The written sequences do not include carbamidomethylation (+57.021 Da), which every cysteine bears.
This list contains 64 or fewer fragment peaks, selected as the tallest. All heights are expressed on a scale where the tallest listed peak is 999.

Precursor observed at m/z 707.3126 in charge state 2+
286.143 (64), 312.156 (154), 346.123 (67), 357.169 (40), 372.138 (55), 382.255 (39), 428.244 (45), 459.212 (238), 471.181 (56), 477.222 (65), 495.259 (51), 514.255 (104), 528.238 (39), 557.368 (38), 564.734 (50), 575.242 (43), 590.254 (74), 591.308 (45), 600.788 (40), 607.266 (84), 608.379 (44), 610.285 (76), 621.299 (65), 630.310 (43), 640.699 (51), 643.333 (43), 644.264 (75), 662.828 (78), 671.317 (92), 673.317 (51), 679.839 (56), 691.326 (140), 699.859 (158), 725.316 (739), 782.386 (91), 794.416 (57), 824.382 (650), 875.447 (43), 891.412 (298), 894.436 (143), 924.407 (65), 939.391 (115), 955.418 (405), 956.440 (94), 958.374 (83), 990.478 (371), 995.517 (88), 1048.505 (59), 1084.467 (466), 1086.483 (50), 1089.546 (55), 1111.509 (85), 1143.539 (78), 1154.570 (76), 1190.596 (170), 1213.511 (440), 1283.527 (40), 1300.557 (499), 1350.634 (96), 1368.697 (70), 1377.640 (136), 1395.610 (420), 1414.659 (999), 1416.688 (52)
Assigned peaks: 495.26 -> y4; 610.29 -> y5 +D; 725.32 -> y6 +N[+0.9840]; 824.38 -> y7 +V; 955.42 -> y8 +M; 1084.47 -> y9 +E; 1213.51 -> y10 +E; 607.27 -> y10++; 1300.56 -> y11 +S; 459.21 -> b4; 590.25 -> b5 +M; 1283.53 -> y11-NH3; 312.16 -> b3-H2O; 671.32 -> b6-H2O; 958.37 -> b9-H2O
Likeliest peptide: LSEEMVN[+0.9840]DGYQK
Certainty: very high
Mods: deamidation on N7
Elemental formula: C59H92N14O24S
Precursor mass error: -1.6 ppm
Cleavages seen: 8 of 11
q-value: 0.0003
Observed mass: 1412.611 Da

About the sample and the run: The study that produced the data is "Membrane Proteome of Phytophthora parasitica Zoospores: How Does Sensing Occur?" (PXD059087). The analysed material came from Phytophthora nicotianae. Recorded for this sample: material: zoospore flagella membrane fraction; time: zoospore stage; medium: V8 liquid medium, then 2% water agar for 7 days, zoospores released in water; extract: membrane-enriched (Mem-PER), SDS-PAGE gel band in-gel tryptic digest. Enzyme used for proteolysis: trypsin. Instrument = timsTOF Pro.